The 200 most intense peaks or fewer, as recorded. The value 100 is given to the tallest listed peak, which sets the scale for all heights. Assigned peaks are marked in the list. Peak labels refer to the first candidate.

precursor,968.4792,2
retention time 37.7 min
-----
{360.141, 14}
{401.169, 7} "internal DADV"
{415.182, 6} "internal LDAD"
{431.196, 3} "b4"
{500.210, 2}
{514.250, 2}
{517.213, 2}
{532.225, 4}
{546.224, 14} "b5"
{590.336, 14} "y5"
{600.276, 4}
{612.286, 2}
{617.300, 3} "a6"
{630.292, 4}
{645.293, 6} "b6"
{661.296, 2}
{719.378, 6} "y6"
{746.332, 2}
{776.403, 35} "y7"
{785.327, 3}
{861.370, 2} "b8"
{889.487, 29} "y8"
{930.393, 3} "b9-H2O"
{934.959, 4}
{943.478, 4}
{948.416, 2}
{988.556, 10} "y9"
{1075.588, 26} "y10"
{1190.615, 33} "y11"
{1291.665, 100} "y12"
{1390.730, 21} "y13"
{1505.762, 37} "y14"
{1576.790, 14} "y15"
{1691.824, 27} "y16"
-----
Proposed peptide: MLDADVTDSVIGEGC(+71.04)VIK [0.70]

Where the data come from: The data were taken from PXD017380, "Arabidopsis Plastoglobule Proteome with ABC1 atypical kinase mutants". The sample derives from Arabidopsis thaliana. Recorded for this sample: strain: Col-0; time: 2.5 weeks growth; medium: soil, 16 hour photoperiod. Proteins were subjected to digestion with trypsin. The mass spectrometer was Q Exactive.